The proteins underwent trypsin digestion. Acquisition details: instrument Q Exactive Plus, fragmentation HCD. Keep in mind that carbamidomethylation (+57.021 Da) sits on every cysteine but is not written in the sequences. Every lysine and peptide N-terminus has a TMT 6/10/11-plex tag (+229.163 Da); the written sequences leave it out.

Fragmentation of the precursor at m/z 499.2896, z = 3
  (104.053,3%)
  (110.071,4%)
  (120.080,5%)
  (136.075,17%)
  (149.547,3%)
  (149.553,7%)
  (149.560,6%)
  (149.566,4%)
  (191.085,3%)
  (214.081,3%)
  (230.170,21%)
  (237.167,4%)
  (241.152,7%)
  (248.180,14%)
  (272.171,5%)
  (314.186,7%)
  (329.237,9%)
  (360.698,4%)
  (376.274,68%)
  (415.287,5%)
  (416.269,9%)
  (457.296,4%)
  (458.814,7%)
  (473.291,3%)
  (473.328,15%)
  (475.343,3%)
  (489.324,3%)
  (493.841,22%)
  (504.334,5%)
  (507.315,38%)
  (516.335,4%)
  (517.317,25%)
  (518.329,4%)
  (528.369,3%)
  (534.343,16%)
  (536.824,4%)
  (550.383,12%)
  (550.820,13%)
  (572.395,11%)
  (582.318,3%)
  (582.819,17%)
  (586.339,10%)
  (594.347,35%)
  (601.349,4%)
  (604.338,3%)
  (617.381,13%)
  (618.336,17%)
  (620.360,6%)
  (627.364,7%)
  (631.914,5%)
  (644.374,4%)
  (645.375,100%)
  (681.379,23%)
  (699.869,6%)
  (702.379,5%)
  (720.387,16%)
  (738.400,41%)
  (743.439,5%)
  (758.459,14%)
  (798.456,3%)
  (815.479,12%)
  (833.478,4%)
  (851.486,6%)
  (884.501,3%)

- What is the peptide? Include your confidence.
  VSTQLGSSMK
Match confidence: high

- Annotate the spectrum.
  - 645.38: b4
- 376.27: y1
- 738.40: y5
- 507.32: y2
- 594.35: y3
- 517.32: b3
- 681.38: y4
- 230.17: cleaved tag
- 720.39: y5-H2O
- 758.46: b5
- 617.38: a4
- 815.48: b6
- 416.27: b2
- 329.24: b1
- 627.36: b4-H2O
- 851.49: y6
- 833.48: y6-H2O
- 360.70: y5-H2O++
- 798.46: b6-NH3
- 884.50: b7-H2O
- 104.05: immonium M
- 489.32: a3

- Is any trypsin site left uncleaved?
  Zero.

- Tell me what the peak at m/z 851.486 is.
  Assignment for m/z 851.486: y6, i.e. the last 6 residues (LGSSMK), charge 1+.